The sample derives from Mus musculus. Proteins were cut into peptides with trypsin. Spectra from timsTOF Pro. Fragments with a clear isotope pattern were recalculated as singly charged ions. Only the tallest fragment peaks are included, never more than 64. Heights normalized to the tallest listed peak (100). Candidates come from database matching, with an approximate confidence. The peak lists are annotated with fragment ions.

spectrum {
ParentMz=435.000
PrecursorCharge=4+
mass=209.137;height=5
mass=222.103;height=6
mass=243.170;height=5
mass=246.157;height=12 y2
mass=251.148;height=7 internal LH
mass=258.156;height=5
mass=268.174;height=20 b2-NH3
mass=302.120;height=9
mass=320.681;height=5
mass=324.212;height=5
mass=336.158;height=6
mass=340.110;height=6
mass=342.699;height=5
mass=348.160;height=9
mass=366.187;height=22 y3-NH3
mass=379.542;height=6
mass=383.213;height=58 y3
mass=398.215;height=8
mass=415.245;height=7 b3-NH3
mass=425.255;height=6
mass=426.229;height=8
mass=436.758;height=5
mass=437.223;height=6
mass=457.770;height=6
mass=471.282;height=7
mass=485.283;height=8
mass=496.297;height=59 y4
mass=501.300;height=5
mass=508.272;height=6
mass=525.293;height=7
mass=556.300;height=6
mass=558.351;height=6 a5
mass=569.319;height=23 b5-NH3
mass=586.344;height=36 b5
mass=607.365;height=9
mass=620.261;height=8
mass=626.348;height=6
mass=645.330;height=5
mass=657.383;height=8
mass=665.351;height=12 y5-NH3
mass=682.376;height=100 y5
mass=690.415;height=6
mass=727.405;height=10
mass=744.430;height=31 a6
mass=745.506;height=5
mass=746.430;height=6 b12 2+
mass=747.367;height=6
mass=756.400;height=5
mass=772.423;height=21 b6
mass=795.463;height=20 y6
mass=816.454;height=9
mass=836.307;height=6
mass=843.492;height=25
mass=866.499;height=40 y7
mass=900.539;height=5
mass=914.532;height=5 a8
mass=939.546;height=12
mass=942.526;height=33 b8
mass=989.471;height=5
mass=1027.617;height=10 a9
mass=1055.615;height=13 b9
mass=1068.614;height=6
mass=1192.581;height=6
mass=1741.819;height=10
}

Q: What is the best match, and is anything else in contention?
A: KRFPGWVALWLHAR
ID confidence: 0.99
Also possible: -

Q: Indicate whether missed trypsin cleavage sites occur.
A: After K1 and R2; 2 in total.

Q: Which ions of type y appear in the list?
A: y2, y3, y4, y5, y6 and y7.

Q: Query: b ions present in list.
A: b5, b6, b8, b9 and b12.

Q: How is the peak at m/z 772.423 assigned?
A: The ion b6 gives the peak at m/z 772.423; it corresponds to the first 6 residues (KRFPGW), charge 1+.